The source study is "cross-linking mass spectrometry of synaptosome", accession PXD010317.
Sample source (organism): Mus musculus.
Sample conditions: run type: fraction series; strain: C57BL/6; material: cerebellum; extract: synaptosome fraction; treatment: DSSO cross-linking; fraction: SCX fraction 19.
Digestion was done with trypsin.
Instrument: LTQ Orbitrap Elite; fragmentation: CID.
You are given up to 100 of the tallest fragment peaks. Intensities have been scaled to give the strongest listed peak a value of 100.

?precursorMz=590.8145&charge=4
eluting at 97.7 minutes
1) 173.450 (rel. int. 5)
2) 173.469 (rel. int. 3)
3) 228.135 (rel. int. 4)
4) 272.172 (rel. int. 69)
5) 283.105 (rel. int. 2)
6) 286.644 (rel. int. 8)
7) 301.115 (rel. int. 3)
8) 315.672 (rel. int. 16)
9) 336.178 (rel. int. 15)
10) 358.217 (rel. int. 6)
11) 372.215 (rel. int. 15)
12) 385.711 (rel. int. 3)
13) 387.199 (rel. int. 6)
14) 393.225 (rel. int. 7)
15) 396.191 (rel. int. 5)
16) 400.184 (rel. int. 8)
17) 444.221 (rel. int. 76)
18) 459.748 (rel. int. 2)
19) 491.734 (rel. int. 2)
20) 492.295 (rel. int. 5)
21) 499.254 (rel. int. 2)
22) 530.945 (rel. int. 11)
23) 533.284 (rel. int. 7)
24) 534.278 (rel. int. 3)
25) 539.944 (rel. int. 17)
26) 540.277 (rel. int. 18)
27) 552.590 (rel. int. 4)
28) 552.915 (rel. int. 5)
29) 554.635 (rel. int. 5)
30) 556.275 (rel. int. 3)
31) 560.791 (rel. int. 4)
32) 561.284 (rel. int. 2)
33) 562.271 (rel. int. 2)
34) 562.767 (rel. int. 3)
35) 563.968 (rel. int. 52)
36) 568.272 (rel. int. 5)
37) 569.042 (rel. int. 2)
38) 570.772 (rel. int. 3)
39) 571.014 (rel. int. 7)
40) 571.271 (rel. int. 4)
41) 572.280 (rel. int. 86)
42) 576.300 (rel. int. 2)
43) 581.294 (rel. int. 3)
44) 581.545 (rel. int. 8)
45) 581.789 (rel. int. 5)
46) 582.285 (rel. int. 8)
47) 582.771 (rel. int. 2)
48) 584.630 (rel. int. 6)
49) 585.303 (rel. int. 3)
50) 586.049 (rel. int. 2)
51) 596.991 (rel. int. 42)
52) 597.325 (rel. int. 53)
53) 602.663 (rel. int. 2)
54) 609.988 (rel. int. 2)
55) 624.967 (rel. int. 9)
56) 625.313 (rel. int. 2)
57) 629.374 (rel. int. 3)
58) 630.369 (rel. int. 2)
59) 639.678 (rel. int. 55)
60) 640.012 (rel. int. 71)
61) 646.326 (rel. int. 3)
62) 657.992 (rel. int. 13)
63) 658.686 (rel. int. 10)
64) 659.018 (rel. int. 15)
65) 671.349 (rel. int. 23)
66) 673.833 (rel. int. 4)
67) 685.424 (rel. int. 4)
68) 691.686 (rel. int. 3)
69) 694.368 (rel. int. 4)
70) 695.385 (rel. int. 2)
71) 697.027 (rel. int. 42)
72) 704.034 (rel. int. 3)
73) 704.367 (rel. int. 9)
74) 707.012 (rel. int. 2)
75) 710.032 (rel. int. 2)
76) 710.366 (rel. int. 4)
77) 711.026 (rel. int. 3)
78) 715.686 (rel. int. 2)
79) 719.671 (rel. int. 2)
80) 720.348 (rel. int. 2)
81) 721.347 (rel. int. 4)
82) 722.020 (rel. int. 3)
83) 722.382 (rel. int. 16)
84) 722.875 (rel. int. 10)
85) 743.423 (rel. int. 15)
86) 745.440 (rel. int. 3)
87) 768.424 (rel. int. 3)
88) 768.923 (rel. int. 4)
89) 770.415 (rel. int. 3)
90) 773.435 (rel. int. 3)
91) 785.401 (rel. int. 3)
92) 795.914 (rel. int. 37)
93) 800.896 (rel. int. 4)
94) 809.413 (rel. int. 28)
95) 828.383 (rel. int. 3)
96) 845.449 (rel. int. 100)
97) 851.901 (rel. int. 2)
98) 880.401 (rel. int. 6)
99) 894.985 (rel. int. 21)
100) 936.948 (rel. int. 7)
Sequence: LHGGPAPLPQDRGFFVVQGDPR (confident, 99%)
Modifications: none
Chemical formula: C107H162N32O29
Explained intensity: 79%
Cleavages seen: 11 of 21
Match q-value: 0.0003
From protein: Sortilin-related receptor (Sorl1, O88307)
Organism: Mus musculus
Neutral mass: 2359.229 Da
Stretches of unproven order: L1-H2, G3-A6, P9-F14, P21-R22
Interpreted peaks:
  228.135 internal VQ
  272.172 y2
  286.644 y5^2
  301.115 internal QGD
  315.672 b7^2
  336.178 y6^2
  372.215 b8^2
  385.711 y7^2
  387.199 y3
  400.184 internal VQGD
  444.221 y4
  530.945 b15^3
  533.284 b6
  539.944 y14^3
  540.277 y14^3+i
  563.968 b16^3
  572.280 y5
  596.991 b17^3
  597.325 b17^3+i
  609.988 y16^3
  639.678 b18^3
  640.012 b18^3+i
  658.686 b19^3
  659.018 b19^3+i
  671.349 y6
  697.027 b20^3
  704.034 y20^3
  722.382 b14^2
  743.423 b8
  770.415 y7
  795.914 b15^2
  800.896 y14-NH3^2
  809.413 y14^2
  845.449 b16^2
  894.985 b17^2